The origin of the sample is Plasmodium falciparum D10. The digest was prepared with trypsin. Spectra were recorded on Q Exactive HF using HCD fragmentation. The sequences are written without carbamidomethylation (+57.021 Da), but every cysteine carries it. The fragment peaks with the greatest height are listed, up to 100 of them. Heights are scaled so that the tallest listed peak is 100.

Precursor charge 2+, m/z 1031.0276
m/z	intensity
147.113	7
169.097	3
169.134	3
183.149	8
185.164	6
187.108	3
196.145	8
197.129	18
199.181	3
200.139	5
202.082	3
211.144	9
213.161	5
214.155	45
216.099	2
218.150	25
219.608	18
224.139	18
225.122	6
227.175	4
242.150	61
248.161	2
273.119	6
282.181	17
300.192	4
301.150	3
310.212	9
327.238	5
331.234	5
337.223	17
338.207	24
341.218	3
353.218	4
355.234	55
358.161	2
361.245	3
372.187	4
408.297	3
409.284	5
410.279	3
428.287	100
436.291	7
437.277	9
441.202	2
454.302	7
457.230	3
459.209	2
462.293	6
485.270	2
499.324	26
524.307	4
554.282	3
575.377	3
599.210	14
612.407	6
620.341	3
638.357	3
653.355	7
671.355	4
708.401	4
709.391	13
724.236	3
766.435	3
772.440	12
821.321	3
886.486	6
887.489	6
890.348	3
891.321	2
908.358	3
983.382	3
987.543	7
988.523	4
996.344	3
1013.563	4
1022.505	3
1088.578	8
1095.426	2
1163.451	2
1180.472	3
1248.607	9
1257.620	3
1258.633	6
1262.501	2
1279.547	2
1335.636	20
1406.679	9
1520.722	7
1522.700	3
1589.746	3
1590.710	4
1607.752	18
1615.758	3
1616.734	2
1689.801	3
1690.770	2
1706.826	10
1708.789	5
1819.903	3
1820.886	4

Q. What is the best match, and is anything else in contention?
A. QLIVSNASCTTNCLAPLAK
How sure: very high

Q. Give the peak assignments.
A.
* 428.287 = y4
* 242.150 = b2
* 355.234 = b3
* 214.155 = a2
* 499.324 = y5
* 218.150 = y2
* 338.207 = b3-NH3
* 1335.636 = y12
* 224.139 = b2-H2O
* 1607.752 = y15
* 282.181 = internal-LAP
* 337.223 = b3-H2O
* 709.391 = b7-NH3
* 772.440 = y7
* 1706.826 = y16
* 211.144 = internal-PL
* 1406.679 = y13
* 1248.607 = y11
* 437.277 = b4-NH3
* 1088.578 = y10
* 183.149 = internal-PL-CO
* 147.113 = y1
* 1520.722 = y14
* 454.302 = b4
* 436.291 = b4-H2O
* 887.489 = y8 M+1
* 886.486 = y8
* 273.119 = internal-SNA
* 225.122 = b2-NH3
* 612.407 = y6
* 185.164 = internal-IV-CO
* 327.238 = a3
* 200.139 = y2-H2O
* 331.234 = y3
* 213.161 = internal-IV
* 524.307 = b5-NH3
* 353.218 = internal-APLA
* 372.187 = internal-VSNA
* 300.192 = internal-IVS
* 227.175 = internal-LI
* 708.401 = b7-H2O
* 202.082 = internal-SN
* 169.097 = internal-AP
* 410.279 = y4-H2O
* 1022.505 = parent-NH3²⁺
* 187.108 = internal-VS
* 1819.903 = y17
* 1615.758 = b15-H2O
* 638.357 = b6-NH3
* 301.150 = internal-VSN
* 1589.746 = y15-H2O
* 1689.801 = y16-NH3
* 199.181 = internal-LI-CO
* 1616.734 = b15-NH3
* 216.099 = internal-TN

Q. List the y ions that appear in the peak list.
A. y1, y2, y3, y4, y5, y6, y7, y8, y10, y11, y12, y13, y14, y15, y16 and y17.

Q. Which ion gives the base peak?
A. At m/z 428.287 the ion is y4, which denotes the last 4 residues (PLAK), charge 1+.